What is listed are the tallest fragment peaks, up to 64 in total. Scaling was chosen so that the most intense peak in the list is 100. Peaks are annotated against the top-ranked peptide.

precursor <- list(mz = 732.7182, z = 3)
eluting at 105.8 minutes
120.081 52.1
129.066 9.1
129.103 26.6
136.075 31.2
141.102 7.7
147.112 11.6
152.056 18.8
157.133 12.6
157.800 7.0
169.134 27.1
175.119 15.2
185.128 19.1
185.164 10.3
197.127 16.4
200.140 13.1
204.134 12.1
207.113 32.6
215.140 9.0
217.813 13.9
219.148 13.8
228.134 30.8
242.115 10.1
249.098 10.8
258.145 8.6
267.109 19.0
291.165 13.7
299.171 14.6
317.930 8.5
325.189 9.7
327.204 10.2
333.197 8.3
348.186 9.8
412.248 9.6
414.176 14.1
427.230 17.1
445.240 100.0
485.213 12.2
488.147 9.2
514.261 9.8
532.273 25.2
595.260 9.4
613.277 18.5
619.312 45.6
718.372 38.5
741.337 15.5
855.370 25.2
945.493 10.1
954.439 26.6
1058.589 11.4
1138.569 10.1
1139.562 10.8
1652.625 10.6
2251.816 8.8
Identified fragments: [(147.112, "y1 +K"), (204.134, "y2 +G"), (291.165, "y3 +S"), (348.186, "y4 +G"), (445.240, "y5 +P"), (532.273, "y6 +S"), (619.312, "y7 +S"), (718.372, "y8 +V"), (945.493, "y10 +NL"), (1058.589, "y11 +L"), (267.109, "b2 +EH"), (414.176, "b3 +F"), (485.213, "b4 +A"), (613.277, "b5 +Q"), (741.337, "b6 +Q"), (855.370, "b7 +N"), (954.439, "b8 +V"), (1138.569, "b10 +LA"), (129.103, "y1-H2O"), (427.230, "y5-H2O"), (514.261, "y6-H2O"), (249.098, "b2-H2O"), (595.260, "b5-H2O"), (157.133, "int LA-CO"), (185.128, "int LA"), (200.140, "int LN-CO"), (228.134, "int LN"), (242.115, "int SPG"), (299.171, "int ALN"), (327.204, "int NVL"), (120.081, "imm. F")]
Shortlist:
- EHFAQQNVLALNLVSSPGSGK, 99%
PTMs: none
Molecular formula: C96H154N28O31
Calculated monoisotopic mass: 2195.1335 Da
Precursor mass error: -0.3 ppm
Organism: Proteus mirabilis
Neutral mass: 2195.133 Da
Stretches of unproven order: E1-H2, L9-A10, N12-L13

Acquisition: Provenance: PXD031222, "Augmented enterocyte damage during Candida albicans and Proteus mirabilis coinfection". Species listed for the study: Candida albicans and Proteus mirabilis HI4320. Recorded for this sample: strain: HI4320; medium: KBM cell culture medium; treatment: none (unconditioned medium); time: 5 h. The sample was digested using trypsin. Note that the instrument was Q Exactive HF.